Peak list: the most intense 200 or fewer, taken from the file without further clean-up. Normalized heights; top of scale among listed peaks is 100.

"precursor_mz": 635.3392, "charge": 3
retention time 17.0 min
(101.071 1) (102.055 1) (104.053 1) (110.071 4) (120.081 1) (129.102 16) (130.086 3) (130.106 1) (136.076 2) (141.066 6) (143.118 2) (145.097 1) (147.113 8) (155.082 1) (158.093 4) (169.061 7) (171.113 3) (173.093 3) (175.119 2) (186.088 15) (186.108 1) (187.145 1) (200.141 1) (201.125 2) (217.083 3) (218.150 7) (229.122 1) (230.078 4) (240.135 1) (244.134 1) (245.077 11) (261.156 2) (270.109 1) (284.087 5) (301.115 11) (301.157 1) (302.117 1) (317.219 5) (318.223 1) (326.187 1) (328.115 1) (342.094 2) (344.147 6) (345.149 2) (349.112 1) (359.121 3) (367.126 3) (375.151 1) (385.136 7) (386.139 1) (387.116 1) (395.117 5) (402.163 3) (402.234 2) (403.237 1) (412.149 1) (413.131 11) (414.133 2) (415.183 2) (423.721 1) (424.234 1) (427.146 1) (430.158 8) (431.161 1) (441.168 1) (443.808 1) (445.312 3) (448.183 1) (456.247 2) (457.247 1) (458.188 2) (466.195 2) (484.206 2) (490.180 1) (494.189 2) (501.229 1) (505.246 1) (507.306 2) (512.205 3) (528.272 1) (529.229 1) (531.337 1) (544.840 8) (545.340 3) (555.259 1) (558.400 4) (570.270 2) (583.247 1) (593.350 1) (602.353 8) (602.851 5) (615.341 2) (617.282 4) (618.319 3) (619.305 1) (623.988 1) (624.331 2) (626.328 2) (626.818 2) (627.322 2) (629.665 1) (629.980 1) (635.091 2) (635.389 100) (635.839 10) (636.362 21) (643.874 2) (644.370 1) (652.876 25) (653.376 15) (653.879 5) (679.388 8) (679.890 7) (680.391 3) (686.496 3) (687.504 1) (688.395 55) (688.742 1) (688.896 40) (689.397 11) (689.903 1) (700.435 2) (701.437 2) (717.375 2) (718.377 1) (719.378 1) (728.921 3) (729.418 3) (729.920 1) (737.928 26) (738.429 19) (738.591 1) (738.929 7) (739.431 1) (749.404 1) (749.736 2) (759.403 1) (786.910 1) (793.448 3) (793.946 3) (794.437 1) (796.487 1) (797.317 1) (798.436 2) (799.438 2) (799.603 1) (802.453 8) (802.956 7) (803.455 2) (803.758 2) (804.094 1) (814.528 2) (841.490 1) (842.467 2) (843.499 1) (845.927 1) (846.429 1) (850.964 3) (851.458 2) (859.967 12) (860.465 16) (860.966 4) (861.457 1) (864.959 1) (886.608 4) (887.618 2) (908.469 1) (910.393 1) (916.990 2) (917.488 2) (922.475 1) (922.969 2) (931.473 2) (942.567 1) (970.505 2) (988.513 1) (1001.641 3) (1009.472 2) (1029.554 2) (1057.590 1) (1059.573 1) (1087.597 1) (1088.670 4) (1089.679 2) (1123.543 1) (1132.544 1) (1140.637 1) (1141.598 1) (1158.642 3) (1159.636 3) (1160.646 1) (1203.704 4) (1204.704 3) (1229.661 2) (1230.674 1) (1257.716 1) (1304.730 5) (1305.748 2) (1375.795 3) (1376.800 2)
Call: ANDEVATDSDSLKLKVAK
Estimated confidence: high
Modified residues: none; Calculated mass: 1902.9898 Da; Precursor mass error: +3.1 ppm; Bond coverage: 16 of 17; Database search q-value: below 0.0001; Taxon: Methanococcus maripaludis
Assignments:
y13++	688.395
y13++ 13C	688.896
y14++	737.928
y12++	652.876
y14++ 13C	738.429
y1-H2O	129.102
y16++ 13C	860.465
b2	186.088
y12++ 13C	653.376
y16++	859.967
int DE	245.077
b3	301.115
y13++ 13C2	689.397
b4-NH3	413.131
y13-H2O++	679.388
y15++	802.453
y10++	544.840
b4	430.158
y11++	602.353
y1	147.113
y2	218.150
y15++ 13C	802.956
b2-NH3	169.061
y14++ 13C2	738.929
y13-H2O++ 13C	679.890
int DEV	344.147
y3	317.219
y11++ 13C	602.851
y12++ 13C2	653.879
b3-NH3	284.087
y12	1304.730
y16++ 13C2	860.966
int ND	230.078
y11	1203.704
y5	558.400
y10	1088.670
y8	886.608
a2	158.093
int NDE	359.121
y14-NH3++	729.418
y10++ 13C	545.340
y14-H2O++	728.921
y15-H2O++	793.448
y13	1375.795
y1-NH3	130.086
a4	402.163
y6	686.496
y4	445.312
y15-H2O++ 13C	793.946
int TD	217.083
y16-H2O++	850.964
int VA	171.113
int AT	173.093
y11 13C	1204.704
y13-H2O++ 13C2	680.391
b5-NH3	512.205
y9	1001.641
y10 13C	1089.679
y13 13C	1376.800
y12-H2O++	643.874
y16-H2O++ 13C	851.458
int DEVA	415.183
int VA-CO	143.118
y15++ 13C2	803.455
y2-NH3	201.125
y17++ 13C	917.488
b4-NH3 13C	414.133
y17++	916.990
y8 13C	887.618
int DEV 13C	345.149
int NDEV	458.188
a5	501.229
y2-H2O	200.141
y8++	443.808
imm E	102.055
int AT-CO	145.097
y12-H2O++ 13C	644.370
b3 13C	302.117
b4 13C	431.161
y14-NH3++ 13C	729.920
y1-H2O 13C	130.106
y13++ 13C3	689.903
int ATDS	375.151
b5	529.229
int AT-H2O	155.082
y14++ 13C3	739.431
y11-H2O++	593.350
precursor-NH3+++	629.665
y17-NH3++	908.469
y3 13C	318.223
b4-H2O	412.149
y6 13C	687.504

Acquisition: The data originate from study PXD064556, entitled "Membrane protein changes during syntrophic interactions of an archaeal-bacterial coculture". Species in the dataset: Nitratidesulfovibrio vulgaris str. Hildenborough and Methanococcus maripaludis S2. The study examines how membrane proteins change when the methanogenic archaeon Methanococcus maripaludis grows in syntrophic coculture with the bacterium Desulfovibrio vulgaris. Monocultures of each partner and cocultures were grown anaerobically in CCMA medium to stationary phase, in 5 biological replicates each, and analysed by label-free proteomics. Digestion enzyme: trypsin. Recorded with HCD fragmentation (instrument: Orbitrap Exploris 480).